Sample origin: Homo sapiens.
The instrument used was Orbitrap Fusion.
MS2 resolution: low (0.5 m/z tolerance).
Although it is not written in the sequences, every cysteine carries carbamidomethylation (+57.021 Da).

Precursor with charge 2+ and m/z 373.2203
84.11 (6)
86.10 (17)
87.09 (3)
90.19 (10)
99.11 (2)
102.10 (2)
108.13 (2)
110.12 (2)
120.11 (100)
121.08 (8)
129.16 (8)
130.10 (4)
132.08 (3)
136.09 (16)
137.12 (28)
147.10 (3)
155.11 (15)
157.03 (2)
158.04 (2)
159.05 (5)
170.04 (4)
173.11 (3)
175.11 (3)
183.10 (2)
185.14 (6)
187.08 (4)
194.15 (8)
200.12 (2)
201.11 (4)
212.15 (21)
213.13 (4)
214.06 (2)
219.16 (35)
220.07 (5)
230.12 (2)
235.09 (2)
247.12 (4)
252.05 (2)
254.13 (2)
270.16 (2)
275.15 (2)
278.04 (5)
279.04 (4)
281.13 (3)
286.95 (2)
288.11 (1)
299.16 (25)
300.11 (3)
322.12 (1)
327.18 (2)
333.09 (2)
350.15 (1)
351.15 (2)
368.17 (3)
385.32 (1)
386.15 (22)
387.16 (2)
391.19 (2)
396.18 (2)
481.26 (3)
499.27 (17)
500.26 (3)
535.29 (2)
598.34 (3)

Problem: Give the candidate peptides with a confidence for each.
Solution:
* FVLSSGK[Label:13C(6)15N(2)] (confident)

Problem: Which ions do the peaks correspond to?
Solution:
immonium L/I: 86.10
y1-H2O: 137.12
y1: 155.11
y2-H2O: 194.15
y2: 212.15
a2: 219.16
b2: 247.12
y3-H2O: 281.13
y3: 299.16
y4-H2O: 368.17
y4: 386.15
y4 M+1: 387.16
y5-H2O: 481.26
y5: 499.27
y5 M+1: 500.26
y6: 598.34